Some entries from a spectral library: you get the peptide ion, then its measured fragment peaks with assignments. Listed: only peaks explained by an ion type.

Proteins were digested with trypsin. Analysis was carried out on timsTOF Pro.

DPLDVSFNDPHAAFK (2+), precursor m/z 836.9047
{326.171, 2} b3
{365.221, 2} y3
{423.188, 1} b4-H2O
{436.254, 2} y4
{441.199, 16} b4
{512.274, 5} a5
{540.266, 13} b5
{567.269, 1} y10++
{609.289, 2} b6-H2O
{627.299, 4} b6
{670.369, 18} y6
{674.317, 2} y12++
{730.860, 4} y13++
{756.354, 2} b7-H2O
{774.368, 2} b7
{785.401, 4} y7
{899.438, 4} y8
{1003.430, 6} b9
{1046.507, 2} y9
{1047.517, 2} y9 13C
{1133.541, 6} y10
{1134.543, 6} y10 13C
{1232.612, 2} y11
{1347.616, 2} y12
{1348.629, 2} y12 13C
{1557.770, 10} y14
{1672.801, 100} parent
Confidence: very strong

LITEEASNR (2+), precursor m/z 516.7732
{328.222, 2} b3
{360.138, 2} int(TEE)
{376.195, 5} y3
{447.233, 9} y4
{451.219, 2} y8-H2O++
{576.275, 33} y5
{705.317, 25} y6
{788.355, 10} y7-H2O
{806.366, 100} y7
{919.451, 18} y8
Confidence: very strong

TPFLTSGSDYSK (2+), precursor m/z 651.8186
{234.148, 3} y2
{328.167, 3} b3-H2O
{346.179, 19} b3
{358.214, 10} int(PFL)
{362.208, 2} int(FLT)
{397.210, 11} y3
{431.267, 6} a4
{441.252, 3} b4-H2O
{459.262, 15} b4
{512.238, 8} y4
{542.297, 4} b5-H2O
{560.310, 6} b5
{599.268, 7} y5
{629.333, 2} b6-H2O
{647.342, 3} b6
{656.291, 21} y6
{686.355, 2} b7-H2O
{743.324, 48} y7
{826.363, 10} y8-H2O
{844.372, 100} y8
{888.414, 2} b9-H2O
{906.426, 9} b9
{939.445, 10} y9-H2O
{957.458, 53} y9
{1086.519, 10} y10-H2O
{1104.527, 38} y10
{1183.571, 9} y11-H2O
{1201.578, 53} y11
{1302.630, 69} parent
Confidence: very strong

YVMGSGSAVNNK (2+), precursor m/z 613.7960
{263.141, 16} b2
{328.162, 12} int(VNN)
{375.173, 4} int(VMGS)
{375.200, 19} y3
{457.242, 6} y4-NH3
{474.268, 14} y4
{520.220, 6} b5-H2O
{545.308, 14} y5
{632.344, 6} y6
{689.353, 26} y7
{776.392, 43} y8
{815.396, 20} y9-H2O
{833.411, 100} y9
{947.434, 23} y10-NH3
{964.453, 76} y10
Confidence: very strong